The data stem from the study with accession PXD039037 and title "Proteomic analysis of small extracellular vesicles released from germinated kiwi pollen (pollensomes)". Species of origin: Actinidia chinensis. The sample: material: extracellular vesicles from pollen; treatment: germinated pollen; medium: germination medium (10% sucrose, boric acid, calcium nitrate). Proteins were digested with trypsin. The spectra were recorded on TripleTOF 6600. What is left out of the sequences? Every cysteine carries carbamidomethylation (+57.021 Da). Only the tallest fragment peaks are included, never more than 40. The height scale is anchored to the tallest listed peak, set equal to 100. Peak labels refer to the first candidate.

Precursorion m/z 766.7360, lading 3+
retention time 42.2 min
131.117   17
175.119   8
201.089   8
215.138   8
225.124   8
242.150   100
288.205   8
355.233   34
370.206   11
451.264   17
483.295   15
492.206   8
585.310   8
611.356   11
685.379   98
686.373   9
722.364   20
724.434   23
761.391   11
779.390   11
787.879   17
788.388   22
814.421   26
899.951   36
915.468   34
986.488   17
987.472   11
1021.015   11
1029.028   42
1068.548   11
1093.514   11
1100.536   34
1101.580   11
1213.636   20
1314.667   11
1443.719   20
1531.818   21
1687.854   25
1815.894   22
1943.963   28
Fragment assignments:
| m/z | ion |
|---|---|
| 242.150 | b2 |
| 685.379 | y5 |
| 1029.028 | y17^2+ |
| 899.951 | y15-NH3^2+ |
| 355.233 | b3 |
| 1100.536 | y9 |
| 915.468 | y7 |
| 1943.963 | y16 |
| 814.421 | y6 |
| 1687.854 | y14 |
| 724.434 | b6 |
| 1815.894 | y15 |
| 722.364 | y12^2+ |
| 1213.636 | y10 |
| 1443.719 | y12 |
| 787.879 | y13^2+ |
| 986.488 | y8 |
| 451.264 | y3 |
| 483.295 | b4 |
| 611.356 | b5 |
| 370.206 | internal QLQ |
| 1068.548 | b9-NH3 |
| 1314.667 | y11 |
| 175.119 | y1 |
| 215.138 | internal TL |
| 225.124 | b2-NH3 |
| 288.205 | y2 |
Interpretation: LQLQQLMETLNATEPHYIR
Match probability: 0.99
Also possible: n/a
Modifications: none
Elemental formula: C101H164N28O31S
Calculated monoisotopic mass: 2297.1838 Da
Precursor mass error: +1.0 ppm
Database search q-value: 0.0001